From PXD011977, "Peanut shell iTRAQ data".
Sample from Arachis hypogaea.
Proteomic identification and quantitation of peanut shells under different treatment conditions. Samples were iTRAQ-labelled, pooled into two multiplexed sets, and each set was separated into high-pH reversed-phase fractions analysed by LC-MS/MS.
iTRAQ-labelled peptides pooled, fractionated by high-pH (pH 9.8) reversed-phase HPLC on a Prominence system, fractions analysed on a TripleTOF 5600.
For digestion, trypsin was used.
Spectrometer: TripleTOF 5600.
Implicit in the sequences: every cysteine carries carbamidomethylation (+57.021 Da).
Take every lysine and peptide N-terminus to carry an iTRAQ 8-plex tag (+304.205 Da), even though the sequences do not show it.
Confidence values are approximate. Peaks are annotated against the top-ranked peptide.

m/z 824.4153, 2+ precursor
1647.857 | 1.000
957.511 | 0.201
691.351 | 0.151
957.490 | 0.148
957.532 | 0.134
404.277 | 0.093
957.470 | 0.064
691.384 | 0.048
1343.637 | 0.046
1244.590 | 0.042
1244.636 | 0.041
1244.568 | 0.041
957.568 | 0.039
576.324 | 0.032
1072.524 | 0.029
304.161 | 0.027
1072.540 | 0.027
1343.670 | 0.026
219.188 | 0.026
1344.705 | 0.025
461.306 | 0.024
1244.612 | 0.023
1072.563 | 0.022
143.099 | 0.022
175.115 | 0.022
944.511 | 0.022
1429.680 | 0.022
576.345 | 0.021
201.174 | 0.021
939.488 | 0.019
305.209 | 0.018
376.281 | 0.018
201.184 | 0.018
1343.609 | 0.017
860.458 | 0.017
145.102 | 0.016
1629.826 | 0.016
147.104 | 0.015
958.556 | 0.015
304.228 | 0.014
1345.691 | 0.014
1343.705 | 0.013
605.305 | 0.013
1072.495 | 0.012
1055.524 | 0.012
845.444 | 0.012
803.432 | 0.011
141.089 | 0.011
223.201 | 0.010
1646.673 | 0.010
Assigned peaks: 304.161 (y2); 803.432 (y7); 860.458 (y8); 957.490 (y9); 1072.524 (y10); 1244.568 (y12); 404.277 (b1); 461.306 (b2); 576.324 (b3); 691.351 (b4); 845.444 (b6); 944.511 (b7); 1344.705 (b11); 939.488 (y9-H2O); 376.281 (a1); 1647.857 (prec)
Call: VGDDPGVVTAEER [99%]
PTMs: only the fixed ones; Cleavages seen: 8 of 12; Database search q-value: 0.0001